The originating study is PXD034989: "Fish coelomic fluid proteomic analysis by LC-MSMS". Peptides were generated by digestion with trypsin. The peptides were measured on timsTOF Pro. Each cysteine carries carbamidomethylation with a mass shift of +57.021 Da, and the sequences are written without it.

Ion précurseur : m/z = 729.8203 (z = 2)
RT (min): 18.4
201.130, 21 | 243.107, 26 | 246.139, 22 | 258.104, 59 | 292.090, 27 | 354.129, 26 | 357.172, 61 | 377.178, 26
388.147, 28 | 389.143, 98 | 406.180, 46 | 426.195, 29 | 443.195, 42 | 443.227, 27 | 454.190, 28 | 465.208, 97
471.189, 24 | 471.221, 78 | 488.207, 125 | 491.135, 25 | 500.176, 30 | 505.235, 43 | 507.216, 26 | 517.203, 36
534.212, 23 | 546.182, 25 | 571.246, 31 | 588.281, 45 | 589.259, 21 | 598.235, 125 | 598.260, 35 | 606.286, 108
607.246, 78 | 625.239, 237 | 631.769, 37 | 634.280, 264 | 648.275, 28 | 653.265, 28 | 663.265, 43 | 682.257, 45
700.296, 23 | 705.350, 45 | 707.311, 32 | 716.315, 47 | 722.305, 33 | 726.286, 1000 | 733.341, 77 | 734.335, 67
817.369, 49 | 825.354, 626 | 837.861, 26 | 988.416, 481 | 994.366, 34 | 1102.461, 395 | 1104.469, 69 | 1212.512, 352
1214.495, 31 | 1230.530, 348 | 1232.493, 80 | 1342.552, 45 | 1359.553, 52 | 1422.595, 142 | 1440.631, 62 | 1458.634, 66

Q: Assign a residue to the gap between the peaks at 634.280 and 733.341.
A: Spacing 99.061 -> valine (V), residue mass 99.068.

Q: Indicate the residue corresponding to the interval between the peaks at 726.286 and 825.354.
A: A gap of 99.068 fits valine (V), residue mass 99.068.

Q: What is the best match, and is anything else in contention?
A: VEQNYVTCSCAK
Match confidence: 0.99

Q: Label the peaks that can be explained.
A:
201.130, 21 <unassigned> | 243.107, 26 <internal-QN> | 246.139, 22 <unassigned> | 258.104, 59 <unassigned> | 292.090, 27 <unassigned> | 354.129, 26 <unassigned> | 357.172, 61 <b3> | 377.178, 26 <internal-NYV>
388.147, 28 <unassigned> | 389.143, 98 <unassigned> | 406.180, 46 <unassigned> | 426.195, 29 <unassigned> | 443.195, 42 <unassigned> | 443.227, 27 <unassigned> | 454.190, 28 <b4-NH3> | 465.208, 97 <y4>
471.189, 24 <unassigned> | 471.221, 78 <b4> | 488.207, 125 <unassigned> | 491.135, 25 <unassigned> | 500.176, 30 <unassigned> | 505.235, 43 <internal-QNYV> | 507.216, 26 <unassigned> | 517.203, 36 <unassigned>
534.212, 23 <unassigned> | 546.182, 25 <unassigned> | 571.246, 31 <unassigned> | 588.281, 45 <unassigned> | 589.259, 21 <unassigned> | 598.235, 125 <unassigned> | 598.260, 35 <unassigned> | 606.286, 108 <a5>
607.246, 78 <y10-NH3^2+> | 625.239, 237 <y5> | 631.769, 37 <unassigned> | 634.280, 264 <b5> | 648.275, 28 <unassigned> | 653.265, 28 <unassigned> | 663.265, 43 <unassigned> | 682.257, 45 <unassigned>
700.296, 23 <unassigned> | 705.350, 45 <a6> | 707.311, 32 <unassigned> | 716.315, 47 <b6-NH3> | 722.305, 33 <unassigned> | 726.286, 1000 <y6> | 733.341, 77 <b6> | 734.335, 67 <unassigned>
817.369, 49 <b7-NH3> | 825.354, 626 <y7> | 837.861, 26 <unassigned> | 988.416, 481 <y8> | 994.366, 34 <unassigned> | 1102.461, 395 <y9> | 1104.469, 69 <unassigned> | 1212.512, 352 <y10-H2O>
1214.495, 31 <unassigned> | 1230.530, 348 <y10> | 1232.493, 80 <unassigned> | 1342.552, 45 <y11-NH3> | 1359.553, 52 <y11> | 1422.595, 142 <unassigned> | 1440.631, 62 <unassigned> | 1458.634, 66 <p>

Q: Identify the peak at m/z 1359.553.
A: The peak at m/z 1359.553 comes from y11, that is, the last 11 residues (EQNYVTCSCAK), charge 1+.

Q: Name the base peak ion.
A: m/z 726.286 is labelled y6, which refers to the last 6 residues (TCSCAK), charge 1+.

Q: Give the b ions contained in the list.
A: b3, b4, b5 and b6.